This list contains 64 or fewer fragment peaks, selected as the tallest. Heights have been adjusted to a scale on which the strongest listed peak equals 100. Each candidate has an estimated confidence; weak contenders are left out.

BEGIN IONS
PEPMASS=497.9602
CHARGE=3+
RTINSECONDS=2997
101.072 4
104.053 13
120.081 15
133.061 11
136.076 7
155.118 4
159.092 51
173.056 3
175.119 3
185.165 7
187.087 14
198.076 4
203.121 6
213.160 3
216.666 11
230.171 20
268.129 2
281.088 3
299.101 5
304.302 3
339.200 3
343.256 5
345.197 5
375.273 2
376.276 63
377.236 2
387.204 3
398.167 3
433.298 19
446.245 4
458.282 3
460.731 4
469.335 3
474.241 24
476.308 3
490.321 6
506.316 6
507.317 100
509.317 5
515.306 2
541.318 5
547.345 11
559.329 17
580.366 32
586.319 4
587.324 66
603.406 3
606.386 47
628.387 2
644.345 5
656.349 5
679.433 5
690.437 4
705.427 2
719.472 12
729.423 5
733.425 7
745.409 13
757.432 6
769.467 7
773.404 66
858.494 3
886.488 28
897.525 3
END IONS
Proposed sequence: [TMT6plex]-DELWLVMK[TMT6plex]
ID confidence: secure, 99%
Modifications: a TMT 6/10/11-plex tag on the N-terminus and a TMT 6/10/11-plex tag on K8; Theoretical neutral mass: 1490.8573 Da; Mass error: +1.0 ppm; Intensity explained: 67%; Backbone bonds with an ion: 7 of 7; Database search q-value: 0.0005; Observed mass: 1490.859 Da
Ions assigned:
- 104.053: immonium M
- 159.092: immonium W
- 185.165: internal LV-CO
- 213.160: internal LV
- 230.171: cleaved tag
- 345.197: b1+
- 376.276: y1+
- 446.245: a2+
- 474.241: b2+
- 507.317: y2+
- 559.329: a3+
- 587.324: b3+
- 606.386: y3+
- 719.472: y4+
- 745.409: a4+
- 773.404: b4+
- 858.494: a5+
- 886.488: b5+

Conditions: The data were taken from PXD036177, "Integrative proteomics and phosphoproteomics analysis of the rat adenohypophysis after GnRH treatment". The sample derives from Rattus norvegicus. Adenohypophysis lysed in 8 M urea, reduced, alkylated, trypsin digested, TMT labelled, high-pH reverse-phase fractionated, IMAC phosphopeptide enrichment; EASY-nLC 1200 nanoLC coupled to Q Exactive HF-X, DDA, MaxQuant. Experimental condition: material: adenohypophysis; multiplexed conditions: negative control and GnRH (gonadorelin) treated. The protein sample was treated with trypsin for digestion. Note that fragmentation was by HCD.